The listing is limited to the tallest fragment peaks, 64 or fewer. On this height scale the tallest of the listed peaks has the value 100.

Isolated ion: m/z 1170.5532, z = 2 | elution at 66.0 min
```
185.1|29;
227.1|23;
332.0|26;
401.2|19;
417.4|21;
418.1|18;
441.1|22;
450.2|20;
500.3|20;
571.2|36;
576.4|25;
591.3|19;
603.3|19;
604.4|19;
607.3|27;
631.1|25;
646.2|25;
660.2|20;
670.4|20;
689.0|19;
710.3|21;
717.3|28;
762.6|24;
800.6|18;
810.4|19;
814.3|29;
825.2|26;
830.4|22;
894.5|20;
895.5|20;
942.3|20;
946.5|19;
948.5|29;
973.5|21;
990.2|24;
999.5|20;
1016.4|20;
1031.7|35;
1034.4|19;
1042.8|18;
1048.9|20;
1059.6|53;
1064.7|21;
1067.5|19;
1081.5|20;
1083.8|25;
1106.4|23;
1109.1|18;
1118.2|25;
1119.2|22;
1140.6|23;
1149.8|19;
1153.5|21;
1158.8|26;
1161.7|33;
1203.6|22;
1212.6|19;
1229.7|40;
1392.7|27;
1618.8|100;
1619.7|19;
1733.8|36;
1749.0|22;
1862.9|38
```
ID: ASYGVEDPEYAVTQLAQTTMR[+10.0083]
Reliability: secure, 99%
Modifications: a heavy SILAC label on R21
Chemical formula: C94[13C]6H156N22[15N]4O36S
Theoretical neutral mass: 2339.0979 Da
Cleavages seen: 12 of 20
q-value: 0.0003
From protein: Stomatin-like protein 2, mitochondrial (STOML2, Q9UJZ1)
Position in protein: 115-135
Species: Homo sapiens
Neutral mass: 2339.092 Da
Residues the ladder does not order: A1-V5, P8-E9, T13-Q14, Q17-T18, T19-M20
Labelled peaks: y1 at 185.1 | y3 at 417.4 | a5 at 450.2 | y4-H2O at 500.3 | b6 at 607.3 | y5 at 646.2 | y6 at 717.3 | y7 at 830.4 | b9 at 948.5 | y9 at 1059.6 | y10-H2O at 1140.6 | y10 at 1158.8 | precursor-H2O(2+) at 1161.7 | y11-NH3 at 1212.6 | y11 at 1229.7 | y12 at 1392.7 | y14 at 1618.8 | y14 iso1 at 1619.7 | y15 at 1733.8 | y16 at 1862.9

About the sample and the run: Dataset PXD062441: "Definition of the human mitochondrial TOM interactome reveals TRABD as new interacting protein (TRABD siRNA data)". Biological source: Homo sapiens. Sample conditions: strain: HEK293 Flp-In T-REx; material: whole cell lysate; medium: SILAC DMEM high glucose with 10% dialyzed FBS; time: 72 h after siRNA transfection; silac mix: TRABD siRNA versus non-targeting siRNA. The digestion used trypsin. MS2 spectra: HCD, acquired on Orbitrap Ascend. Low-resolution MS/MS; allow 0.5 m/z on fragment masses.